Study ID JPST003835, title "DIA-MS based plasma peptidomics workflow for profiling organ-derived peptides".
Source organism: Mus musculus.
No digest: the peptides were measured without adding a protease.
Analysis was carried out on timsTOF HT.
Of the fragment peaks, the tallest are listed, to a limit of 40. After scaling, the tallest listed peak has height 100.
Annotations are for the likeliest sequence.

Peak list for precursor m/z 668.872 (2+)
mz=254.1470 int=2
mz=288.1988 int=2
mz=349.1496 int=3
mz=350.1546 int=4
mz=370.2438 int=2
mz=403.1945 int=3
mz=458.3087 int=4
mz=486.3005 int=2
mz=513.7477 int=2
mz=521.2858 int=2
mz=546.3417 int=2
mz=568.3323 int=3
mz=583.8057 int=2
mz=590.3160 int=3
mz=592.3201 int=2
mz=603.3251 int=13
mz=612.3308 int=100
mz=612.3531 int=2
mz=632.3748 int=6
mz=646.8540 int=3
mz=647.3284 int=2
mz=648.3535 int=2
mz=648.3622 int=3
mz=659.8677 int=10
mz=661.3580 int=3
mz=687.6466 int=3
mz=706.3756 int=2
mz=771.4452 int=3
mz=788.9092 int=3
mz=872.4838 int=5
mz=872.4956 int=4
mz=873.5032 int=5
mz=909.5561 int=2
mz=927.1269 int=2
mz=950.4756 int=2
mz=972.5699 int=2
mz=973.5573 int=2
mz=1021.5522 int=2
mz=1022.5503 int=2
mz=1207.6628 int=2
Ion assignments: 288.1988 is y2; 349.1496 is b4; 370.2438 is y3-NH3; 458.3087 is y4; 603.3251 is b12²⁺; 632.3748 is y6; 659.8677 is p-H2O²⁺; 771.4452 is y7-NH3; 872.4956 is y8-NH3; 950.4756 is b10
Best candidate: GGAYVTRSSAVRL, 0.99
Formula: C57H97N19O18
Monoisotopic mass: 1335.7259 Da
Explained intensity: 23%
Cleavages seen: 6 of 12
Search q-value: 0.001
Protein's organism: Mus musculus